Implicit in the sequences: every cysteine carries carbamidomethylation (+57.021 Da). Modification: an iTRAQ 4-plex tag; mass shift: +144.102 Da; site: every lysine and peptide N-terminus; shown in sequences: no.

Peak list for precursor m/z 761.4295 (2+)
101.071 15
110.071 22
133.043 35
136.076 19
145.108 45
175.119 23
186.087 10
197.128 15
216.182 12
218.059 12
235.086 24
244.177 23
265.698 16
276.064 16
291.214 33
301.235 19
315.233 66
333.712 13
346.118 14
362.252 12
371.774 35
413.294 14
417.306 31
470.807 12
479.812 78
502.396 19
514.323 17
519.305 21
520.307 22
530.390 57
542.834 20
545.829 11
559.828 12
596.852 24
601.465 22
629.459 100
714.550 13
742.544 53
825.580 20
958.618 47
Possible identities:
- KIVITDCGQLS, probability 0.99
Molecular formula: C60[13C]6H116N16[15N]2O20S
Calculated monoisotopic mass: 1520.8476 Da
Explained intensity: 58%
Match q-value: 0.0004
Precursor neutral mass: 1520.844 Da
Order not shown by the fragments: T5-D6, G8-S11
Fragment assignments: 629.459 b3, 479.812 b6++, 530.390 b2, 742.544 b4, 958.618 b6, 145.108 cleaved tag, 133.043 imm(C(cam)), 417.306 b1, 601.465 a3, 825.580 b5-H2O, 502.396 a2, 276.064 internal DC, 101.071 imm(Q), 346.118 internal CGQ, 413.294 b5-H2O++, 714.550 a4, 470.807 b6-H2O++, 218.059 internal CG, 559.828 b7++, 186.087 internal GQ

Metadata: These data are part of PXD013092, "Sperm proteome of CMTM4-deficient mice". Sample origin: Mus musculus. Conditions of this sample: material: sperm; itraq mix: Cmtm4 knockout and wild type. The proteins underwent trypsin digestion. What were the spectra measured on? Q Exactive.